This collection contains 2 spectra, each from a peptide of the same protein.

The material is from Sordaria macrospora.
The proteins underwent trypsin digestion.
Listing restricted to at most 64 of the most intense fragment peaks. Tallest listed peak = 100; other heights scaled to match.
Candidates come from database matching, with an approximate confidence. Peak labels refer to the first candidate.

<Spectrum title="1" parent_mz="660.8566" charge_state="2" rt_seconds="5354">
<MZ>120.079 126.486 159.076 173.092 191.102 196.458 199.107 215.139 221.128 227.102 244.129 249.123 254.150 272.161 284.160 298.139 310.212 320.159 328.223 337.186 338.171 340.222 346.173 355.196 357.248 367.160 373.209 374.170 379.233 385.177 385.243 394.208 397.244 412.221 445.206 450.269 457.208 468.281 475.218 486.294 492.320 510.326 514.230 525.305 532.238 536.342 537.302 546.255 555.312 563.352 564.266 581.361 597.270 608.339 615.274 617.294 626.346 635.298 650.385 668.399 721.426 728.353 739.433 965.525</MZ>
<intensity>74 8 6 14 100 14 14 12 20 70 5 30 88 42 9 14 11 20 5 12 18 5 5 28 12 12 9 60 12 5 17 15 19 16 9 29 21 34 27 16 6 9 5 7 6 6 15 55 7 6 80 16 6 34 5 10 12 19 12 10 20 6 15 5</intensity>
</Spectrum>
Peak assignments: imm(F) at 120.079; b_2 at 159.076; y_2-H2O at 173.092; y_2 at 191.102; PE-CO internal at 199.107; LT internal at 215.139; FT-CO internal at 221.128; PE internal at 227.102; FT internal at 249.123; b_3-H2O at 254.150; b_3 at 272.161; APE internal at 298.139; LLT-H2O internal at 310.212; y_3-H2O at 320.159; LLT internal at 328.223; y_3 at 338.171; a_4 at 357.248; TLSA internal at 373.209; PEF internal at 374.170; b_4 at 385.243; APEF internal at 445.206; b_5-H2O at 468.281; PEFT internal at 475.218; b_5 at 486.294; y_5-H2O at 546.255; y_5 at 564.266; b_6-H2O at 581.361; y_6-H2O at 617.294; y_6 at 635.298; b_7-H2O at 668.399; b_8-H2O at 739.433; b_10-H2O at 965.525
Possible sequences:
* ASLLTLSAPEFTA	near certain

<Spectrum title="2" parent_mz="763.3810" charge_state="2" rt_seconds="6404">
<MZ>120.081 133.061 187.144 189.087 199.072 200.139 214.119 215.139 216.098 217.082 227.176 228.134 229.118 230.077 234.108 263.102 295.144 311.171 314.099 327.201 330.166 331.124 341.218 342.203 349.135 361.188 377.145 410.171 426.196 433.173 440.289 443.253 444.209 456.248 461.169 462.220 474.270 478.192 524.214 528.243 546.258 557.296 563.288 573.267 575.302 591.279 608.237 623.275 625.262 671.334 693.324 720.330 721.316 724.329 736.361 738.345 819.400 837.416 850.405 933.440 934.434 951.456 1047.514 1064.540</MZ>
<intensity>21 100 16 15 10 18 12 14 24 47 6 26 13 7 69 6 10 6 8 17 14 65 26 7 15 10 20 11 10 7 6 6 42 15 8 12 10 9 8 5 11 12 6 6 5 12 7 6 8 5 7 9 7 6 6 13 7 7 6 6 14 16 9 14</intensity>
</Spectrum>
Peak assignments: imm(F) at 120.081; y_1 at 133.061; a_2 at 187.144; NL-CO internal at 200.139; VN internal at 214.119; b_2 at 215.139; y_2-H2O at 216.098; y_2-NH3 at 217.082; LL internal at 227.176; NL internal at 228.134; LD internal at 229.118; ND internal at 230.077; y_2 at 234.108; DF internal at 263.102; FF internal at 295.144; b_3-H2O at 311.171; VNL internal at 327.201; LDT internal at 330.166; y_3-H2O at 331.124; NLL internal at 341.218; LLD internal at 342.203; y_3 at 349.135; FVN internal at 361.188; NDF internal at 377.145; DFF internal at 410.171; b_4-H2O at 426.196; VNLL internal at 440.289; b_4 at 444.209; NLLD internal at 456.248; y_4 at 462.220; FVNL internal at 474.270; TNDF internal at 478.192; NDFF internal at 524.214; y_5-H2O at 557.296; b_5-H2O at 573.267; y_5 at 575.302; b_5 at 591.279; y_6-H2O at 671.334; b_6-H2O at 720.330; b_6-NH3 at 721.316; b_6 at 738.345; b_7-H2O at 819.400; b_7 at 837.416; b_8-H2O at 933.440; b_8-NH3 at 934.434; b_8 at 951.456; b_9-NH3 at 1047.514; b_9 at 1064.540
Possible sequences:
* LTNDFFVNLLDTN	near certain

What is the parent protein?
Catalase-peroxidase (katG, A0A8S8ZXI8).

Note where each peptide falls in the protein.
ASLLTLSAPEFTA (578-590), LTNDFFVNLLDTN (617-629).

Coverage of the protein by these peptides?
A total of 26 of 716 residues (4%).